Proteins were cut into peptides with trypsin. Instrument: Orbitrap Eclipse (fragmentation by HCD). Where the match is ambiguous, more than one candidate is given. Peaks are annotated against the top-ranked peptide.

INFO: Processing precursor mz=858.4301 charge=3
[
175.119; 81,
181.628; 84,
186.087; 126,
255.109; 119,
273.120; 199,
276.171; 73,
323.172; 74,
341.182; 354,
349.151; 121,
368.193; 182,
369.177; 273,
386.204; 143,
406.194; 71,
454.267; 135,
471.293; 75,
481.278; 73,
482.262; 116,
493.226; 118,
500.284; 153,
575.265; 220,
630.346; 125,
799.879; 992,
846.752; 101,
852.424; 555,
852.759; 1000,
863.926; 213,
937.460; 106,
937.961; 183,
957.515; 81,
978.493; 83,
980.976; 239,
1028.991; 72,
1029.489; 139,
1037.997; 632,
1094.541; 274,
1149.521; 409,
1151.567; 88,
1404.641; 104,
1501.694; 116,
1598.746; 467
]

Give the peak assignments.
406.194: y4; 493.226: y5 +S; 1149.521: y11; 575.265: y11^2; 1404.641: y14 +GPT; 1501.694: y15 +P; 1598.746: y16 +P; 799.879: y16^2; 863.926: y17^2 +K; 937.460: y18^2 +F; 980.976: y19^2 +S; 1037.997: y20^2 +N; 1094.541: y21^2 +I; 186.087: b2 +QG; 273.120: b3 +S; 386.204: b4 +L; 1028.991: y20-H2O^2; 1029.489: y20-NH3^2; 255.109: b3-H2O; 368.193: b4-H2O; 369.177: b4-NH3; 481.278: b5-H2O; 482.262: b5-NH3; 957.515: b9-H2O; 852.424: p-H2O^3; 852.759: p-NH3^3; 276.171: internal FK; 349.151: internal NSF; 937.961: y18^2 iso1

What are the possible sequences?
QGSLINSFKPPGPTPASC(cam)QLSSGDK [secure]

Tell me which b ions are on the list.
b2, b3 and b4.